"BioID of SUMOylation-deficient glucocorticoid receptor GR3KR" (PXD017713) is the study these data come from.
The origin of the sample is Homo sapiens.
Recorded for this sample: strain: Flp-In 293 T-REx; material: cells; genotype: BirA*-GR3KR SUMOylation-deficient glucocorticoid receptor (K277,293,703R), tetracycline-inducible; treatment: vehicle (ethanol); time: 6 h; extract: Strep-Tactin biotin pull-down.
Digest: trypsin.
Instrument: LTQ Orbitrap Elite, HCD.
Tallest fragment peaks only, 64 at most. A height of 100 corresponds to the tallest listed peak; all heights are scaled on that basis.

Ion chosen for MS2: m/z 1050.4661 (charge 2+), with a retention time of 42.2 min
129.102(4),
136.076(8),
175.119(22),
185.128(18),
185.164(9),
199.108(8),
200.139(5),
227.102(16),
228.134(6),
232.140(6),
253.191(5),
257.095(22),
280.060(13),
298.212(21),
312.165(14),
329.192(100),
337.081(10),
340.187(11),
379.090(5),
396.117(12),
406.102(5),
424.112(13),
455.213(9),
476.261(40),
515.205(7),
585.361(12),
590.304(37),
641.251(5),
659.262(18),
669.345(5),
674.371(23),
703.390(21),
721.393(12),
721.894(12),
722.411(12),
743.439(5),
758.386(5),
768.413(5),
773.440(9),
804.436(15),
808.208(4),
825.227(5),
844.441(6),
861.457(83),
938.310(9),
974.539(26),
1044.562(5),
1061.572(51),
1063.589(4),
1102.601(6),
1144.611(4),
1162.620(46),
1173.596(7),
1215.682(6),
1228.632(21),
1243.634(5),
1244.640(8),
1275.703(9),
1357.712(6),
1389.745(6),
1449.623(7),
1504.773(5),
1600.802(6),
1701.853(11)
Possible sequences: {"C[Trioxidation]QGSGDDNLTSLGTLNFPGR": "fairly confident, 85%", "other": "doubtful, 15%"}
Calculated mass: 2098.9226 Da; Matched intensity: 61%; Cleavages seen: 17 of 19; Observed mass: 2098.918 Da
Peak annotations: 175.119: y1; 200.139: internal-NL-CO; 228.134: internal-NL; 232.140: y2; 280.060: b2; 312.165: y3-NH3; 329.192: y3; 337.081: b3; 396.117: a4; 406.102: b4-H2O; 424.112: b4; 476.261: y4; 590.304: y5; 703.390: y6; 804.436: y7; 808.208: b8-NH3; 825.227: b8; 861.457: y8; 938.310: b9; 974.539: y9; 1061.572: y10; 1144.611: y11-H2O; 1162.620: y11; 1275.703: y12; 1389.745: y13; 1504.773: y14